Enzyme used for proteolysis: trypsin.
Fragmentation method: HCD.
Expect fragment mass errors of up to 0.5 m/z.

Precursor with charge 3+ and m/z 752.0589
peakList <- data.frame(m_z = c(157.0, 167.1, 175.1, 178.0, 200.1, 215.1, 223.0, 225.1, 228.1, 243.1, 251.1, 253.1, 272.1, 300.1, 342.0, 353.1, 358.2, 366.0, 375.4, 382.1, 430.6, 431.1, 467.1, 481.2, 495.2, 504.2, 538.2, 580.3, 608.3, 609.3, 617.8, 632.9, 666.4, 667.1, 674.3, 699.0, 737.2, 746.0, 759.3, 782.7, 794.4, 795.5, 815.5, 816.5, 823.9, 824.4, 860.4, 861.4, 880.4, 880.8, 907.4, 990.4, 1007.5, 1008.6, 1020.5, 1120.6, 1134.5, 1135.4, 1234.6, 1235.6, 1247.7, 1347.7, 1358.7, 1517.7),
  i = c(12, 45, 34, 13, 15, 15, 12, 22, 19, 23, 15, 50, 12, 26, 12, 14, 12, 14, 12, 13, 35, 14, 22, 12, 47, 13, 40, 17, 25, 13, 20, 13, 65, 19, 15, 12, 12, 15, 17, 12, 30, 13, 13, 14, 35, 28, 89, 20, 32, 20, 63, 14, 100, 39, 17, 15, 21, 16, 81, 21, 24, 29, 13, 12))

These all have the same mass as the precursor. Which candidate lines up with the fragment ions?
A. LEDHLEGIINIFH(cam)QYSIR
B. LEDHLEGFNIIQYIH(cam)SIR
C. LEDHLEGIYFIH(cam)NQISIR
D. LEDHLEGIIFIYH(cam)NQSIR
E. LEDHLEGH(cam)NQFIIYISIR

(A)
How many b and y ions match? 27 for A, 13 for B, 17 for C, 18 for D and 13 for E.

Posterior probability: 0.90
Interpreted peaks:
- 157.0: y1-H2O
- 175.1: y1
- 215.1: a2
- 225.1: b2-H2O
- 243.1: b2
- 358.2: b3
- 430.6: y6^2+
- 495.2: b4
- 504.2: y7^2+
- 538.2: y4
- 580.3: a5
- 608.3: b5
- 609.3: b5 isotope
- 617.8: y9^2+
- 666.4: y5
- 674.3: y10^2+
- 737.2: b6
- 759.3: y12^2+
- 794.4: b7
- 795.5: b7 isotope
- 823.9: y13^2+
- 860.4: y6
- 861.4: y6 isotope
- 880.4: y14^2+
- 907.4: b8
- 990.4: y7-NH3
- 1007.5: y7
- 1008.6: y7 isotope
- 1020.5: b9
- 1120.6: y8
- 1134.5: b10
- 1135.4: b10 isotope
- 1234.6: y9
- 1235.6: y9 isotope
- 1247.7: b11
- 1347.7: y10
- 1517.7: y12